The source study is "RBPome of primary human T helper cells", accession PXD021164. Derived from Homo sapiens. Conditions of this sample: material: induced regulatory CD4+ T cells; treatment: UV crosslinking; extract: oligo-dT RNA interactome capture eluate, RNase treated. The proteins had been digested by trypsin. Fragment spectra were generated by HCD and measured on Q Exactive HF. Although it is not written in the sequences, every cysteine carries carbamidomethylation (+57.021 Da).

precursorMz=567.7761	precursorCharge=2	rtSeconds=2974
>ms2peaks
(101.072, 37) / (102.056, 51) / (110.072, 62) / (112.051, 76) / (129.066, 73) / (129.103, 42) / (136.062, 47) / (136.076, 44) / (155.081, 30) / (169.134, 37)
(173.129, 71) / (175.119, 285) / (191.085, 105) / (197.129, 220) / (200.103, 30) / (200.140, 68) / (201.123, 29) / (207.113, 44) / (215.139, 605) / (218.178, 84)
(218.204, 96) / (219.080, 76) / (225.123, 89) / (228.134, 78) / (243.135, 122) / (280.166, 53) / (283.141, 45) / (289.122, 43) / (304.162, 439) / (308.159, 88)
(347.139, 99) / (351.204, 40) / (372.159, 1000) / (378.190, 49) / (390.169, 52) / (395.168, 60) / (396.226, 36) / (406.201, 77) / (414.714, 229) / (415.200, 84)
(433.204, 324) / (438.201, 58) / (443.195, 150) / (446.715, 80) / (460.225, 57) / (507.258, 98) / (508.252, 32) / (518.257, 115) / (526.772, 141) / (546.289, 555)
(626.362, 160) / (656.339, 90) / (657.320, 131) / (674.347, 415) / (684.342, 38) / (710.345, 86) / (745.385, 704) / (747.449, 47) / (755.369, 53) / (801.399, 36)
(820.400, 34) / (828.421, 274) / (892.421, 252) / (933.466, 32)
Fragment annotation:
y1 +R 175.12
y2 +E 304.16
y3 +E 433.20
y4 +L 546.29
y5 +Q 674.35
y6 +A 745.39
y7 +M(+15.99) 892.42
y7++ 446.72
b2 +EI 243.14
b3 +M(+15.99) 390.17
y5-H2O 656.34
y5-NH3 657.32
y7-CH4SO 828.42
y7-CH4SO++ 414.71
y7-NH3++ 438.20
b2-H2O 225.12
b3-H2O 372.16
b4-H2O 443.20
b6-H2O 684.34
a1 102.06
a2 215.14
M(+15.99)A-CO internal 191.09
AQ internal 200.10
M(+15.99)A internal 219.08
M(+15.99)AQ internal 347.14
IM(+15.99)AQ internal 460.23
imm Q 101.07
Best match: EIM(+15.99)AQLEER (secure, 99%)
Calculated mass: 1133.5387 Da
Mass error: -0.9 ppm
Cleavages seen: 7 of 8
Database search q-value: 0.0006
Protein: Roquin-1 (RC3H1, Q5TC82)
Taxon: Homo sapiens
Observed mass: 1133.538 Da
Order taken from the database: E1-I2